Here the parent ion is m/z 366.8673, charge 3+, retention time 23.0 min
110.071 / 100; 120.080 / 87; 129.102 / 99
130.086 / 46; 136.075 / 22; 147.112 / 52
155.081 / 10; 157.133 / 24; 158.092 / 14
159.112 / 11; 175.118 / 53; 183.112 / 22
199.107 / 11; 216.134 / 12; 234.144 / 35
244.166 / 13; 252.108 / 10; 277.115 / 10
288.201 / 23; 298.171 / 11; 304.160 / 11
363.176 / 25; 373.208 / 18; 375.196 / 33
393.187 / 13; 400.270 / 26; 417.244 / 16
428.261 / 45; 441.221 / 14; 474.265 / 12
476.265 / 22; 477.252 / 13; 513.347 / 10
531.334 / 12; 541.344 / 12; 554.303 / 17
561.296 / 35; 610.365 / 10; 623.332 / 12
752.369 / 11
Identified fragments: 147.112 (y1); 234.144 (y2); 155.081 (b2); 363.176 (b4); 476.265 (b5); 623.332 (b6); 129.102 (y1-H2O); 130.086 (y1-NH3); 216.134 (y2-H2O); 110.071 (immonium H); 120.080 (immonium F)
Possible sequences: {"GPAHLFIESK": "98%"}
Error: -6.2 ppm
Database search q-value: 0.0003
Organism: Homo sapiens
Order not shown by the fragments: G1-P2, A3-H4, I7-E8

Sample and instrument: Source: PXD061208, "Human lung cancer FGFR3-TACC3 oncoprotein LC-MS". Species sampled: Homo sapiens. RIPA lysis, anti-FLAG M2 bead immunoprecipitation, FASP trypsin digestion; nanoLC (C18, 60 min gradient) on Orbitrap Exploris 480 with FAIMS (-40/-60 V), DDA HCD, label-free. Cleavage enzyme: trypsin. Mass spectrometer: Orbitrap Exploris 480. Fragmentation method: HCD.